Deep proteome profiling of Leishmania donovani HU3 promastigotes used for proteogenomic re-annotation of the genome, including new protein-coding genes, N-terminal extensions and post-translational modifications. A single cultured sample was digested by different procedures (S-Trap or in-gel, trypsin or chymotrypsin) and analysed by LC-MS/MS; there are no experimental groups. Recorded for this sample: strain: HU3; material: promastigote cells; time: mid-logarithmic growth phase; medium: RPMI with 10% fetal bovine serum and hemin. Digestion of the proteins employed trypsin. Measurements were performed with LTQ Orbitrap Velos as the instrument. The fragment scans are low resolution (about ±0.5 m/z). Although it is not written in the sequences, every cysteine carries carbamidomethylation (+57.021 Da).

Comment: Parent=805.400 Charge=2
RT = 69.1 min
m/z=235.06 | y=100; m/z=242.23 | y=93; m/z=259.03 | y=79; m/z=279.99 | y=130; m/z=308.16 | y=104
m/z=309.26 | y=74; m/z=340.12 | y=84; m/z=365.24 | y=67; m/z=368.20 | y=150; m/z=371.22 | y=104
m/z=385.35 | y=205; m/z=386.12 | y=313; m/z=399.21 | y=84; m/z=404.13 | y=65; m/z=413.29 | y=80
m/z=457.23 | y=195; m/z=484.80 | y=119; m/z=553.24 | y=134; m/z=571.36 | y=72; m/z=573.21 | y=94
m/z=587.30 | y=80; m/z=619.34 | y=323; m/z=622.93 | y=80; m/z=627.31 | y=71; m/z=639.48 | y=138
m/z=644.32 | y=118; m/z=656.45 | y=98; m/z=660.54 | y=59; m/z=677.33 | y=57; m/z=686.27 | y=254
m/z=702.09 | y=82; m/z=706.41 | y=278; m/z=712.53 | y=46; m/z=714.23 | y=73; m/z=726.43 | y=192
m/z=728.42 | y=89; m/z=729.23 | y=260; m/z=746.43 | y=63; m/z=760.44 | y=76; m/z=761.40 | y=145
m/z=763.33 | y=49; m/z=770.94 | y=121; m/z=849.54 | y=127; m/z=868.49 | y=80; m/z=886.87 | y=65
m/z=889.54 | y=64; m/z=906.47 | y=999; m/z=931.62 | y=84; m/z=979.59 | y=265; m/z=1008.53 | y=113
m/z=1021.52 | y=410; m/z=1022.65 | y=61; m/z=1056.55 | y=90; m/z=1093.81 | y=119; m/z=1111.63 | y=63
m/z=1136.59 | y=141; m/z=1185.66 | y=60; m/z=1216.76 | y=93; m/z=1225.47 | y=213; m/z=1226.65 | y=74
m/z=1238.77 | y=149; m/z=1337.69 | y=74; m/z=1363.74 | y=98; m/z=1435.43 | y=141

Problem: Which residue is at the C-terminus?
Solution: Arginine (R)

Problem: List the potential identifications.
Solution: {"SATITDDGE[Methyl]SPHPLR": "90%"}

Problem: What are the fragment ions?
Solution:
* 385.35 = y3
* 619.34 = y5
* 706.41 = y6
* 849.54 = y7
* 906.47 = y8
* 1021.52 = y9
* 1136.59 = y10
* 726.43 = y13++
* 761.40 = b8
* 1225.47 = b12
* 1435.43 = b14
* 368.20 = y3-NH3
* 889.54 = y8-NH3
* 242.23 = b3-H2O
* 571.36 = b6-H2O
* 686.27 = b7-H2O
* 1022.65 = y9 M+1
* 1226.65 = b12 M+1

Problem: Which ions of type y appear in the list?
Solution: y3, y5, y6, y7, y8, y9, y10 and y13.

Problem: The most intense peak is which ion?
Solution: m/z: 906.47 | Ion: y8 | Description: the last 8 residues (GESPHPLR), charge 1+

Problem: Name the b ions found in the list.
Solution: b8, b12 and b14.

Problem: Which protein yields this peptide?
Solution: Elongation factor 2 (CGC20_29810, A0A3Q8IIX7), residues 467 to 481; number of other genes with the same peptide: 6.